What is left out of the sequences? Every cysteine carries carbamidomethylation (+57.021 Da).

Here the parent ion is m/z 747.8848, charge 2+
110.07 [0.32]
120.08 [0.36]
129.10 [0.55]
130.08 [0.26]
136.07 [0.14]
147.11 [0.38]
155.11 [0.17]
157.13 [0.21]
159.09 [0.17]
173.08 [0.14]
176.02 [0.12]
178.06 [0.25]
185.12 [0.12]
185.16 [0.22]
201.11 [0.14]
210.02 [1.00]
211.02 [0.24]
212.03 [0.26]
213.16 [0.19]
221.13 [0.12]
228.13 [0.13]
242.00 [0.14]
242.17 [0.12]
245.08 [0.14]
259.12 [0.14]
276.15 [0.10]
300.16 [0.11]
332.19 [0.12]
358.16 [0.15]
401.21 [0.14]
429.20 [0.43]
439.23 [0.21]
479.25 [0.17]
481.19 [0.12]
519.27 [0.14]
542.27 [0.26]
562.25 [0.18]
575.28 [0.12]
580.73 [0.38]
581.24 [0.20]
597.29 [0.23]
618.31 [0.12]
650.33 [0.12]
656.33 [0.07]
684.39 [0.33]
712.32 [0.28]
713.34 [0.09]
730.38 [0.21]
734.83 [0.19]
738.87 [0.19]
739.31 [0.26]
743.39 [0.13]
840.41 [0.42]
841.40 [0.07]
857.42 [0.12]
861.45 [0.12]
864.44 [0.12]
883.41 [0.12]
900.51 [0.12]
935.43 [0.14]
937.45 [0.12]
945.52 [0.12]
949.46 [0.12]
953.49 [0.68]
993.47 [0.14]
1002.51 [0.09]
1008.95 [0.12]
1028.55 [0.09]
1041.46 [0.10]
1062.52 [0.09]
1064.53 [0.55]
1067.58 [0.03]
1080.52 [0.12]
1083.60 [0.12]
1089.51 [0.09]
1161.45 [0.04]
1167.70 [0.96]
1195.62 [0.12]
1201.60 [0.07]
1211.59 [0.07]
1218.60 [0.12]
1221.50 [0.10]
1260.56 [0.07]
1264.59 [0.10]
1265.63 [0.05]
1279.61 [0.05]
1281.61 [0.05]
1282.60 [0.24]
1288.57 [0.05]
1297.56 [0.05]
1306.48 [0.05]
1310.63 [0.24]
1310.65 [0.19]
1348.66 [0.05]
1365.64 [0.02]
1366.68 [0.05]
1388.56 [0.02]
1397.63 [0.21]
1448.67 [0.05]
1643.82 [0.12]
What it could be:
- ALDEIIKDGTYEK [99%]
Modifications: none
Bonds covered: 10 of 12
Order not fixed by the main ion series: A1-L2, G9-T10
Fragment ions: 147.11 -> y(1) | 276.15 -> y(2) | 439.23 -> y(3) | 597.29 -> y(5) | 712.32 -> y(6) | 840.41 -> y(7) | 953.49 -> y(8) | 1195.62 -> y(10) | 1310.65 -> y(11) | 300.16 -> b(3) | 429.20 -> b(4) | 542.27 -> b(5) | 1348.66 -> b(12) | 129.10 -> y(1)-H2O | 1201.60 -> b(11)-H2O | 157.13 -> a(2) | 738.87 -> precursor-H2O^2 | 136.07 -> imm Y

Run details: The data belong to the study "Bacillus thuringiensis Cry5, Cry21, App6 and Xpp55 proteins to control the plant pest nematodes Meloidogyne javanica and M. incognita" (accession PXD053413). Species: Bacillus thuringiensis. The study tested the toxicity of Bacillus thuringiensis crystal proteins (Cry5, Cry21, App6, Xpp55) against the root-knot nematodes Meloidogyne javanica and M. incognita, in vitro and in planta with wild Bt strains. A single proteomic run was acquired, probably to identify the crystal proteins of a Bt strain. Digested with trypsin. Acquisition was done on TripleTOF 6600.